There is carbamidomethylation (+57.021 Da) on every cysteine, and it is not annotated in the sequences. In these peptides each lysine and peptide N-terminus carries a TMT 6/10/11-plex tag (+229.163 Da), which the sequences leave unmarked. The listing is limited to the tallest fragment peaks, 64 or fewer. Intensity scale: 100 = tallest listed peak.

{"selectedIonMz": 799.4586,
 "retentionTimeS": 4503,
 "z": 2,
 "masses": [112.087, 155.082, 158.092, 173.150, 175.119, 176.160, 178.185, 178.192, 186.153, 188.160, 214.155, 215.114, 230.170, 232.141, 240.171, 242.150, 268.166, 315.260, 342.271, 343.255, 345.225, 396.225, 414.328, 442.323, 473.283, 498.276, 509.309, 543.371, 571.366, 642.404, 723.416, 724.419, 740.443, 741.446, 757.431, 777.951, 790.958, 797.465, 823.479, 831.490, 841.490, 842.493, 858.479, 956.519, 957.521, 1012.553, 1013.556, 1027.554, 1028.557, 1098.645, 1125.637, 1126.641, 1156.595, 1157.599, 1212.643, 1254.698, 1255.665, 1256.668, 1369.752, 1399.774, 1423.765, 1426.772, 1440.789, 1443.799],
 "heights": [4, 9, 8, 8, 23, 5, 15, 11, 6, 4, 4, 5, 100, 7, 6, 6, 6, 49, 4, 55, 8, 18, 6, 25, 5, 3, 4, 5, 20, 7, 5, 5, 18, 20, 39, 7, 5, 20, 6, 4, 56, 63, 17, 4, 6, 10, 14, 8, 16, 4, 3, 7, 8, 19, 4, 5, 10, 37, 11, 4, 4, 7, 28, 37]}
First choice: IVEADTPGIQIGR
ID confidence: very high
Cleavages seen: 11 of 12
Organism: Homo sapiens
Observed mass: 1596.903 Da
Stretches of unproven order: P7-G8
Fragment annotation: 175.119 y1; 232.141 y2; 345.225 y3; 473.283 y4; 740.443 y7; 841.490 y8; 956.519 y9; 1027.554 y10; 1156.595 y11; 1255.665 y12; 343.255 b1; 442.323 b2; 571.366 b3; 642.404 b4; 757.431 b5; 858.479 b6; 1012.553 b8; 1125.637 b9; 158.092 y1-17; 215.114 y2-17; 723.416 y7-17; 823.479 y8-18; 315.260 a1; 414.328 a2; 543.371 a3; 155.082 int(PG); 214.155 int(IQ-28); 242.150 int(IQ); 268.166 int(PGI); 396.225 int(PGIQ); 509.309 int(PGIQI); 112.087 imm. R-17; 230.170 whole tag

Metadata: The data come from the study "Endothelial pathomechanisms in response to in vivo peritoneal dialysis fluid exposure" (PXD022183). Taxon: Homo sapiens. Digestion: trypsin. Instrument used: Q Exactive. Fragmentation used: HCD.